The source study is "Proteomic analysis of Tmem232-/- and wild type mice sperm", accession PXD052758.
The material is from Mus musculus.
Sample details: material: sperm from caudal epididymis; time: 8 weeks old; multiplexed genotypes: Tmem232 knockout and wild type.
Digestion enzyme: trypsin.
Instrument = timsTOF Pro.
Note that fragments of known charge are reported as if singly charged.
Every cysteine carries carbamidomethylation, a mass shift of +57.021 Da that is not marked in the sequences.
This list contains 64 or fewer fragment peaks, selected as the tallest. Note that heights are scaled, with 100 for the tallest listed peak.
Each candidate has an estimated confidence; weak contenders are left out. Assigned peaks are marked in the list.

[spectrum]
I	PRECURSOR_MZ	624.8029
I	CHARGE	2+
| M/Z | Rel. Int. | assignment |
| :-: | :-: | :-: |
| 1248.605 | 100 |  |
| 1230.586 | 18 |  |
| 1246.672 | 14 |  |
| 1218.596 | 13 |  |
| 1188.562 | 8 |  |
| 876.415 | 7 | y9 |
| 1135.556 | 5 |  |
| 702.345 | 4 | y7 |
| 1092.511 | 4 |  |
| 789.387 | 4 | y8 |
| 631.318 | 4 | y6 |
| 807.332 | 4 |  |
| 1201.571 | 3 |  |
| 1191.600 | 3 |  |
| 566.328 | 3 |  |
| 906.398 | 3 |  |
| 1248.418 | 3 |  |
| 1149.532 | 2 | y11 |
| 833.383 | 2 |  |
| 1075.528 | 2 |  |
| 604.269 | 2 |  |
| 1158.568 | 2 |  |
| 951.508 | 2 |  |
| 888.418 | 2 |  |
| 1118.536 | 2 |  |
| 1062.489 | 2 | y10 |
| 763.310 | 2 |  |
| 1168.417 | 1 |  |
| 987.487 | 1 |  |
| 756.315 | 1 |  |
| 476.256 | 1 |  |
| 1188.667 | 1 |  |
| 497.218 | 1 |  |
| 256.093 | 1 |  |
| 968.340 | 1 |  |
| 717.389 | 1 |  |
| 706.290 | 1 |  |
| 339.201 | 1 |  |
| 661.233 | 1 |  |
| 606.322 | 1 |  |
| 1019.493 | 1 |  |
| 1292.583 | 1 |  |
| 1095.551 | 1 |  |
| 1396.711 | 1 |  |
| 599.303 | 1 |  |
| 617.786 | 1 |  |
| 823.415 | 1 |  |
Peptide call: VSWSSAAAENAR [high]
Calculated mass: 1247.5895 Da
Precursor error: +1.4 ppm
Intensity explained: 9%
Cleavages seen: 6 of 11
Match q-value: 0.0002
Protein match: Cysteine-rich secretory protein 4 (Crisp4, E9PVG4)
Precursor neutral mass: 1247.591 Da